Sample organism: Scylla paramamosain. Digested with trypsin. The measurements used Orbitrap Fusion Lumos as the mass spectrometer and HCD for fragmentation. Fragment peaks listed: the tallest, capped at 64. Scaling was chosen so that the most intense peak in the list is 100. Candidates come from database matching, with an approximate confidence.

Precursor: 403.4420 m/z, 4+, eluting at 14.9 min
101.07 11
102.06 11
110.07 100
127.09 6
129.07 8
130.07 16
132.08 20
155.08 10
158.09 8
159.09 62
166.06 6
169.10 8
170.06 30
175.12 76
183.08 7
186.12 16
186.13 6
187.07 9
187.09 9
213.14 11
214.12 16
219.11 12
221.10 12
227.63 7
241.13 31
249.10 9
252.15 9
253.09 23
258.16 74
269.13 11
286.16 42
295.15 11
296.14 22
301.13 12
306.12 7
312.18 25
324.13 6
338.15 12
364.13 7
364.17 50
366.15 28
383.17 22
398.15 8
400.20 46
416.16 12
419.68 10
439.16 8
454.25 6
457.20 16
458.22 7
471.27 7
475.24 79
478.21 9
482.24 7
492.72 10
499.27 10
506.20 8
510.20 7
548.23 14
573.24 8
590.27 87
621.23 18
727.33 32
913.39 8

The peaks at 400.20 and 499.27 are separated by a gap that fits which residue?
Taking the difference yields 99.07, in agreement with valine (V), residue mass 99.07.

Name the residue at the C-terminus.
Arginine (R)

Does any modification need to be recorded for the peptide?
Modifications to report: none.

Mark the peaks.
101.07 -> immonium Q; 102.06 -> immonium E; 110.07 -> immonium H; 129.07 -> int AG; 158.09 -> y1-NH3; 159.09 -> immonium W; 175.12 -> y1; 186.12 -> int VN-CO; 187.07 -> int GE; 214.12 -> int VN; 253.09 -> int HD; 258.16 -> a2; 286.16 -> b2; 295.15 -> y2-NH3; 301.13 -> int YH; 306.12 -> int GEH-H2O; 312.18 -> y2; 324.13 -> int GEH; 364.17 -> y5++; 383.17 -> b3-NH3; 400.20 -> b3; 416.16 -> int HDY; 419.68 -> y6-H2O++; 439.16 -> int GEHD; 457.20 -> y7++; 458.22 -> y3-NH3; 471.27 -> a4; 475.24 -> y3; 482.24 -> b4-NH3; 492.72 -> y8++; 499.27 -> b4; 548.23 -> y9-NH3++; 573.24 -> y4-NH3; 590.27 -> y4; 727.33 -> y5; 913.39 -> y7

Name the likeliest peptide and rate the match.
WVNVQAGEHDYHR
Assignment confidence: confident, 99%
Other possibilities: -

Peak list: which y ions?
y1, y2, y3, y4, y5, y7 and y8.

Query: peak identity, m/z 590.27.
For m/z 590.27, the assignment is y4: the last 4 residues (DYHR), charge 1+.

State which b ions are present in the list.
b2, b3 and b4.

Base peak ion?
Ion immonium H is the peak at m/z 110.07: the immonium ion of histidine.